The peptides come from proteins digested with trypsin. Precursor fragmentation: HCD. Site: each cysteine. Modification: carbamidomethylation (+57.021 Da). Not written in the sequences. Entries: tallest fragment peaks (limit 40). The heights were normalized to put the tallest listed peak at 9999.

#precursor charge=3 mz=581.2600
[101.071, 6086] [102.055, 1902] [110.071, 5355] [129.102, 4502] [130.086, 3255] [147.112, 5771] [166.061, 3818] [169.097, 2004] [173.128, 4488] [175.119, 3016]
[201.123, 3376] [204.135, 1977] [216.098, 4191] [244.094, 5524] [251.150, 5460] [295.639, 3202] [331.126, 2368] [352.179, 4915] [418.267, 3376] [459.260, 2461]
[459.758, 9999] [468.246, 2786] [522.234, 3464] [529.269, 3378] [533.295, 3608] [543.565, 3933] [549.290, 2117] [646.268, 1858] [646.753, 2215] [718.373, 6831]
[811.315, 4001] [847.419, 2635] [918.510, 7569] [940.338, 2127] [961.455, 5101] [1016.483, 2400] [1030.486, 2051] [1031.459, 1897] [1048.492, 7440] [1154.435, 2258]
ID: IHVTHDVECESCAGK (99%)
Modifications: only the fixed ones; Theoretical neutral mass: 1740.7560 Da; Error: +1.3 ppm; Matched intensity: 32%; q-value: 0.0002; Neutral mass: 1740.758 Da; Residues whose order the peaks leave open: V3-H5, C9-E10, S11-A13
Explained peaks:
m/z 102.055: immonium E
m/z 110.071: immonium H
m/z 129.102: y1-18
m/z 130.086: y1-17
m/z 147.112: y1
m/z 204.135: y2
m/z 251.150: b2
m/z 352.179: b6^2
m/z 522.234: y5
m/z 543.565: y14^3
m/z 811.315: y7
m/z 940.338: y8
m/z 1154.435: y10